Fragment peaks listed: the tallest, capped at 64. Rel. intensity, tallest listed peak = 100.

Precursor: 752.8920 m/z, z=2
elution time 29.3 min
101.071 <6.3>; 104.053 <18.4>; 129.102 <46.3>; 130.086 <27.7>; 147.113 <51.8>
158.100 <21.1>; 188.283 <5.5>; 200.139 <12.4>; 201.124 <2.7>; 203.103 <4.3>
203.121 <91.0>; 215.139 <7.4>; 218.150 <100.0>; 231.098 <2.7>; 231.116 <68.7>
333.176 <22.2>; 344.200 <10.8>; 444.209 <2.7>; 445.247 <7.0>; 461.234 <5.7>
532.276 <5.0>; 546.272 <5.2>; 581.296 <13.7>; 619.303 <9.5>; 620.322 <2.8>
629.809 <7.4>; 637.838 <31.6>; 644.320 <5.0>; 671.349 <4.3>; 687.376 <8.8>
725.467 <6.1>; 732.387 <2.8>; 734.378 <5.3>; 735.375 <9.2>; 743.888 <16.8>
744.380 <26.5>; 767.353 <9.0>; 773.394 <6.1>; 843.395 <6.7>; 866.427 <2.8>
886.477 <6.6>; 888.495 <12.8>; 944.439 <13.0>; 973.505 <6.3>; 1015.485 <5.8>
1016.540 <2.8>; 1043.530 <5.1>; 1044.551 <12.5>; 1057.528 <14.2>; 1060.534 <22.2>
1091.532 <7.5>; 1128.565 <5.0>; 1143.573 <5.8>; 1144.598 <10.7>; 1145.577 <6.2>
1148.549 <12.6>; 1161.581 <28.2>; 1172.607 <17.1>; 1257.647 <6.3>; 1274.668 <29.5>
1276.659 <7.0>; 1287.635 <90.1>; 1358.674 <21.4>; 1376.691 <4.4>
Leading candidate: MVLTGDRISAQDAK 0.99
Molecular formula: C62H109N19O22S | Share of listed intensity explained: 82% | Bond coverage: 12 of 13 | From protein: Enoyl-CoA hydratase, mitochondrial (ECHS1, P30084) | Position in protein: 191-204
Ion assignments:
218.150: y2
203.121: a2
1287.635: b12
231.116: b2
147.113: y1
129.102: y1-H2O
637.838: y12 2+
1274.668: y12
1161.581: y11
130.086: y1-NH3
744.380: precursor-NH3 2+
333.176: y3
1060.534: y10
1358.674: b13
104.053: immonium M
1172.607: b11
743.888: precursor-H2O 2+
581.296: y11 2+
888.495: y8
1044.551: b10
200.139: y2-H2O
344.200: b3
619.303: y6
687.376: y13 2+
215.139: internal LT
445.247: b4
886.477: b8
101.071: immonium Q
1257.647: y12-NH3
973.505: b9
773.394: b7
1143.573: y11-H2O
461.234: y4
644.320: b12 2+
532.276: y5
732.387: y7
201.124: y2-NH3
444.209: y4-NH3

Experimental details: The sample was taken from Homo sapiens. Fragmentation type: HCD.